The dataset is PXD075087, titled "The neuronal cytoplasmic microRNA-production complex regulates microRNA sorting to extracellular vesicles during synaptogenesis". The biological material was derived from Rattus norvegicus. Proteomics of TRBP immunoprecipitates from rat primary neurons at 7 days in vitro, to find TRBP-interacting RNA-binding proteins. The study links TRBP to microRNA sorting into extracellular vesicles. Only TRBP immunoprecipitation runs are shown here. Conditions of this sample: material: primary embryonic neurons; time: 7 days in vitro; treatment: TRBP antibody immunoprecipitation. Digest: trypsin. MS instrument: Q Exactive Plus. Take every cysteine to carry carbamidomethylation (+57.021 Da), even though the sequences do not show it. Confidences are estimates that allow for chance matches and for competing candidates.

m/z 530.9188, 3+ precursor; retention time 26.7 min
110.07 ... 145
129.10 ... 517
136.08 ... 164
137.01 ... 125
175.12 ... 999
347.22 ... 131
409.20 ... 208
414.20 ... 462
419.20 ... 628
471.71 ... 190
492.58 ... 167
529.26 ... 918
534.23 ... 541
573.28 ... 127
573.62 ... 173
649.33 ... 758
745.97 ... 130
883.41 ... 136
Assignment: DFRDHRDPVYDR
Estimated confidence: fairly high, 90%
Mods: none | Elemental formula: C68H99N23O22 | Error: +0.7 ppm | Bonds covered: 6 of 11 | Observed mass: 1589.735 Da
What each peak is: 175.12 is y1, 529.26 is y8++, 649.33 is y5, 419.20 is b3, 534.23 is b4, 414.20 is b6++, 409.20 is internal RDH, 471.71 is b7++, 492.58 is y11+++, 136.08 is immonium Y, 110.07 is immonium H